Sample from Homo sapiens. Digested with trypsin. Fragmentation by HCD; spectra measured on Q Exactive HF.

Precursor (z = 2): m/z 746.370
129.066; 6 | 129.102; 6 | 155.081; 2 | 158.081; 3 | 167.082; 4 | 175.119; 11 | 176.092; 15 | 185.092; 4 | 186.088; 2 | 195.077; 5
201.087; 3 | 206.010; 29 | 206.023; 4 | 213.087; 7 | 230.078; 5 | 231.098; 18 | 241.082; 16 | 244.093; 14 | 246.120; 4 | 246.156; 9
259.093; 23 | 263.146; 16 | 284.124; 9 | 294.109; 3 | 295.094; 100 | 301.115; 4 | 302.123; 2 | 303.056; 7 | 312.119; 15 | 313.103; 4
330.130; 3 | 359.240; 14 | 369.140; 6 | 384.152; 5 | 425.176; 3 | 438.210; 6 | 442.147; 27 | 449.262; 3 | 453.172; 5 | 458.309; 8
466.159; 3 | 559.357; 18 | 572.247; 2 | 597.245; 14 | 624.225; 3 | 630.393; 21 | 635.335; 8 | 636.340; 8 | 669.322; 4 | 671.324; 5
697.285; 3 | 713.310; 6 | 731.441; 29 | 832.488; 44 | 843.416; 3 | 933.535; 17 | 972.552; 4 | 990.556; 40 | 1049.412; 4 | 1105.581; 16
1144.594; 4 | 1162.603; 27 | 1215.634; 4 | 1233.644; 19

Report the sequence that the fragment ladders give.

Taking the precursor at m/z 746.370 with its charge of 2+, we get a neutral mass of 1490.725 Da.

y series, C-terminal residue first, counted from water plus a proton (19.018):
y1 175.119: +156.101 = R
y2 246.156: +71.037 = A
y3 359.240: +113.084 = L/I
y4 458.309: +99.069 = V
y5 559.357: +101.048 = T
y6 630.393: +71.036 = A
y7 731.441: +101.048 = T
y8 832.488: +101.047 = T
y9 933.535: +101.047 = T
y10 990.556: +57.021 = G
y11 1105.581: +115.025 = D
y12 1162.603: +57.022 = G
y13 1233.644: +71.041 = A
From the final y ion to the full peptide (MH+): 258.09 = maybe E + E

The b ions, taken from the N-terminus, build up from a proton (1.007):
b2 259.093: +258.086 = maybe E + E
b3 330.130: +71.037 = A

Together the steps give [gap 258.086]AGDGTTTATVLAR, with each open stretch written as its mass. Any L could be I.

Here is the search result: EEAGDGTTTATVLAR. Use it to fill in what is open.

258.086: EE, 258.085 by calculation
Total: 1490.721 Da calculated, 1490.725 Da from the precursor.

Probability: 99%
Ion assignments: 175.119 y1, 246.156 y2, 359.240 y3, 458.309 y4, 559.357 y5, 630.393 y6, 731.441 y7, 832.488 y8, 933.535 y9, 990.556 y10, 1105.581 y11, 1162.603 y12, 1233.644 y13, 259.093 b2, 330.130 b3, 972.552 y10-H2O, 1144.594 y12-H2O, 1215.634 y13-H2O, 241.082 b2-H2O, 312.119 b3-H2O, 369.140 b4-H2O, 231.098 a2, 129.066 int. AG, 201.087 int. EA, 230.078 int. GDG, 244.093 int. AGD, 301.115 int. AGDG